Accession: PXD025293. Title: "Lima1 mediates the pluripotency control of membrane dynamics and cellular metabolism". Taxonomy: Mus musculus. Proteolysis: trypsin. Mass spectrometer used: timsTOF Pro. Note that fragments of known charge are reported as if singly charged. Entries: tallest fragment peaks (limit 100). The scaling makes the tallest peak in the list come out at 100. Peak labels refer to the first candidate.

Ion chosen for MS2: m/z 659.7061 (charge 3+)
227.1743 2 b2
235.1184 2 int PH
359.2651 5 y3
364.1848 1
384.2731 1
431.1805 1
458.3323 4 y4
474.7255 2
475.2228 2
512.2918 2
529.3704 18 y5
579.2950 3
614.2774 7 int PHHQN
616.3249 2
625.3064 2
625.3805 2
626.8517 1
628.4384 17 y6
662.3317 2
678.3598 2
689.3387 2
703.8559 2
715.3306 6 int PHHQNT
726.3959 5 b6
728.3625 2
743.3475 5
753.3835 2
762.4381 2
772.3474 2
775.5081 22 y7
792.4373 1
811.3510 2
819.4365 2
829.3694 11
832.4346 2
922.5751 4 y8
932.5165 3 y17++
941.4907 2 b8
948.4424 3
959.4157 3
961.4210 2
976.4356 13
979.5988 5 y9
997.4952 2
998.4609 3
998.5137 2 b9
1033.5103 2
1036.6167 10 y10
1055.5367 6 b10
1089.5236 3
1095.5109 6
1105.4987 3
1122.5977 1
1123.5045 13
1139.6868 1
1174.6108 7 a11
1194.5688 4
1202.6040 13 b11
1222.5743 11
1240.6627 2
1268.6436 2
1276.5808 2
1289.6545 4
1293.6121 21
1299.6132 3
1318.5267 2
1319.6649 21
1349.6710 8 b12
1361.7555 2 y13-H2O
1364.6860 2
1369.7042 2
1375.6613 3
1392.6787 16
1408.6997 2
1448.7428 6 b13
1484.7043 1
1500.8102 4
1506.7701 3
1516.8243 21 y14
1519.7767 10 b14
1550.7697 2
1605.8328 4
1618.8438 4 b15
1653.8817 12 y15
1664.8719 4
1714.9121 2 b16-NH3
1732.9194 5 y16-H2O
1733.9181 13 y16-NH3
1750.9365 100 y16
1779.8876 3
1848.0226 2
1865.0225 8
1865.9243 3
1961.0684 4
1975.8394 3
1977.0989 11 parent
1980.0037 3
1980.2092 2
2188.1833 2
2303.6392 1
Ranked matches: {"ILPHHQNTGGFFVAVLVK": 0.99}
Elemental formula: C94H145N25O22
Calculated monoisotopic mass: 1976.0996 Da
Intensity explained: 57%
Organism: Mus musculus